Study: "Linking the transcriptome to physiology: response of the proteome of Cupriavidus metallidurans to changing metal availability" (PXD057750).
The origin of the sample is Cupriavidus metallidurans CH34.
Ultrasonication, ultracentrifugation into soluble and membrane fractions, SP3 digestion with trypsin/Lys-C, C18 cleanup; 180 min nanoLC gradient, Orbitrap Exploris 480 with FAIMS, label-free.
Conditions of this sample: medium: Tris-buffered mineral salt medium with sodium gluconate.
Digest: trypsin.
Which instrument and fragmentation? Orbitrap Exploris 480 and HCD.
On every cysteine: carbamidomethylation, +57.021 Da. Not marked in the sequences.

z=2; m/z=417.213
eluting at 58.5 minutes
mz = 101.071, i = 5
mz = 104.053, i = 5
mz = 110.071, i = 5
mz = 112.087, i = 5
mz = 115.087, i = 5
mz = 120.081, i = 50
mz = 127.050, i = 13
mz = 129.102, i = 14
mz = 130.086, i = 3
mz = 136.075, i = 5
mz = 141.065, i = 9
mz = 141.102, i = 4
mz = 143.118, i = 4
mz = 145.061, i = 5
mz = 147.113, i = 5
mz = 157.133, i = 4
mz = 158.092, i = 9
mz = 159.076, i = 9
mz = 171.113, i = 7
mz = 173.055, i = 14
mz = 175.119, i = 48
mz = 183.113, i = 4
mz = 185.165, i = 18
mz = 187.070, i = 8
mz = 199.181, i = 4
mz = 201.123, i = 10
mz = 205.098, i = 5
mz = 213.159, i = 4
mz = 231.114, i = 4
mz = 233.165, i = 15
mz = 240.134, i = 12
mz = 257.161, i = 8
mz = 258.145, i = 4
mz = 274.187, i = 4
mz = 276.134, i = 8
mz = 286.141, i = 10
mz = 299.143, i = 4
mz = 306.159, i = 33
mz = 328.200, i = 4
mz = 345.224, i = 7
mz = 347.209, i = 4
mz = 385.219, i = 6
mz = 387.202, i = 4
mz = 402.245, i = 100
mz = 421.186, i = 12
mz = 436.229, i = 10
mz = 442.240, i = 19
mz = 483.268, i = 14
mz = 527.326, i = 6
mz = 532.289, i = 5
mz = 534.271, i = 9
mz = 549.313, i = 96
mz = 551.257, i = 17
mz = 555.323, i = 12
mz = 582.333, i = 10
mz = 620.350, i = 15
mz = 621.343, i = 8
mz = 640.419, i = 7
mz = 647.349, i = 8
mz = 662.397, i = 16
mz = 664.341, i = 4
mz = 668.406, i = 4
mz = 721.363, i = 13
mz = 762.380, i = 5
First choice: ADLLDMR
Probability: 0.99
Chemical formula: C34H60N10O12S | Theoretical neutral mass: 832.4113 Da | Backbone bonds with an ion: 6 of 6 | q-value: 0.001 | Residues the ladder does not order: none
Explained peaks:
m/z 175.12: y1 +R
m/z 306.16: y2 +M
m/z 421.19: y3 +D
m/z 534.27: y4 +L
m/z 647.35: y5 +L
m/z 762.38: y6 +D
m/z 187.07: b2 +AD
m/z 158.09: y1-NH3
m/z 159.08: a2
m/z 104.05: Imm-M
m/z 112.09: Imm-R-NH3
Looks chimeric with: GDLFGAVR [z=2] - b2 173.06, y2 274.19, b3 286.14, y3 345.22, y4 402.25, y5 549.31, y6 662.40